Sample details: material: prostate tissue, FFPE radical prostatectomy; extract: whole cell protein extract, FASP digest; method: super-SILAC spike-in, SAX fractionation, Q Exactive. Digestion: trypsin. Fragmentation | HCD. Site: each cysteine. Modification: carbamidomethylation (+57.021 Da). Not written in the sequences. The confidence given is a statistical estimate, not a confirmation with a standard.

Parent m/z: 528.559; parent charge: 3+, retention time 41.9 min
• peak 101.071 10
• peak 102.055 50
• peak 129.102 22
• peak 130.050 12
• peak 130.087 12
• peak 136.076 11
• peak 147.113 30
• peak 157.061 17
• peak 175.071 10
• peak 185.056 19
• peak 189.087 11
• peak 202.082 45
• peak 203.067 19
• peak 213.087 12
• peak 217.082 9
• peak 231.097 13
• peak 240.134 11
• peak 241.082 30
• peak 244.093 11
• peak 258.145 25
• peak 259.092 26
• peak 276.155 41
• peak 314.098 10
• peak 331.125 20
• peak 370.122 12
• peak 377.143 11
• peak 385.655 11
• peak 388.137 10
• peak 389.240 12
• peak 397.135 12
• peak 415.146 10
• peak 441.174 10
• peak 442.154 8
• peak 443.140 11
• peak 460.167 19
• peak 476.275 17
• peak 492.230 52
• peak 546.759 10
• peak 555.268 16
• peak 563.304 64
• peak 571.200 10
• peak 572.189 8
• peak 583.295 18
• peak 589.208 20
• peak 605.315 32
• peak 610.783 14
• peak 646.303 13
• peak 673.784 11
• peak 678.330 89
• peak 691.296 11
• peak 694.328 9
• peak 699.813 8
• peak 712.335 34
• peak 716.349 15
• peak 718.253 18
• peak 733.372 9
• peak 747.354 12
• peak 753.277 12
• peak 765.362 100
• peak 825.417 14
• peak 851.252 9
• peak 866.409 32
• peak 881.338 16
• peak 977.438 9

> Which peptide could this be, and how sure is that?
SNEEEETSDSSLEK
Assignment confidence: 0.99

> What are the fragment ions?
y7 765.36
y6 678.33
y5 563.30
immonium E 102.06
b2 202.08
y2 276.16
y8 866.41
internal EE-H2O 241.08
y1 147.11
internal EE 259.09
y2-H2O 258.15
y1-H2O 129.10
b5 589.21
b3 331.13
b4 460.17
internal SD 203.07
b2-NH3 185.06
b6 718.25
y4 476.28
internal SS-H2O 157.06
internal ET 231.10
y7-H2O 747.35
y3 389.24
internal EEE-H2O 370.12
internal ET-H2O 213.09
y1-NH3 130.09
b4-NH3 443.14
internal NE 244.09
internal TS 189.09
internal EEE 388.14
b5-H2O 571.20
b3-NH3 314.10
internal SS 175.07
y9-H2O 977.44
b4-H2O 442.15
b5-NH3 572.19

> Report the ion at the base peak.
For m/z 765.362, the assignment is y7: the last 7 residues (SDSSLEK), charge 1+.

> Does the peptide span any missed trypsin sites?
None.

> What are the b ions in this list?
b2, b3, b4, b5 and b6.